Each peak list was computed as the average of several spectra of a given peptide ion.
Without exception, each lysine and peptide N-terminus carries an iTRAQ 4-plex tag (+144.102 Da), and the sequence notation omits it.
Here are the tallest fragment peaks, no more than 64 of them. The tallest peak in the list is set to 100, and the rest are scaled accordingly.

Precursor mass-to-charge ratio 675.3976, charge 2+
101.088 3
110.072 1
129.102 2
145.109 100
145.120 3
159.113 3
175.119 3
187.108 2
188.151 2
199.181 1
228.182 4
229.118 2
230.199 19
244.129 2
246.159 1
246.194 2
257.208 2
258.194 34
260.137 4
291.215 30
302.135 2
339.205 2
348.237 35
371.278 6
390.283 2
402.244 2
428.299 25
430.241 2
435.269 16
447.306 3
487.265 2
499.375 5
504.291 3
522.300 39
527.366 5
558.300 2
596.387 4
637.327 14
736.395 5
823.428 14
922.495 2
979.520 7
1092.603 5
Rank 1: IIGVSVDSSGK
Chance of being right: 0.99
Alternative assignments: none in contention
Calculated monoisotopic mass: 1348.7806 Da
Matched intensity: 89%
Backbone bonds with an ion: 10 of 10
From protein: Glycine dehydrogenase (decarboxylating) 2, mitochondrial (GLDP2, O80988)
Protein's organism: Arabidopsis thaliana
Stretches of unproven order: none
Peak annotations:
- 291.215: y1 +K
- 348.237: y2 +G
- 435.269: y3 +S
- 522.300: y4 +S
- 637.327: y5 +D
- 736.395: y6 +V
- 823.428: y7 +S
- 922.495: y8 +V
- 979.520: y9 +G
- 1092.603: y10 +I
- 258.194: b1 +I
- 371.278: b2 +I
- 428.299: b3 +G
- 527.366: b4 +V
- 504.291: y4-H2O
- 596.387: b5-H2O
- 230.199: a1
- 499.375: a4
- 159.113: internal VS-CO
- 187.108: internal VS
- 244.129: internal GVS
- 302.135: internal SVD
- 145.109: tag ion

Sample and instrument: Source species: Arabidopsis thaliana. Ion dissociation was performed by HCD.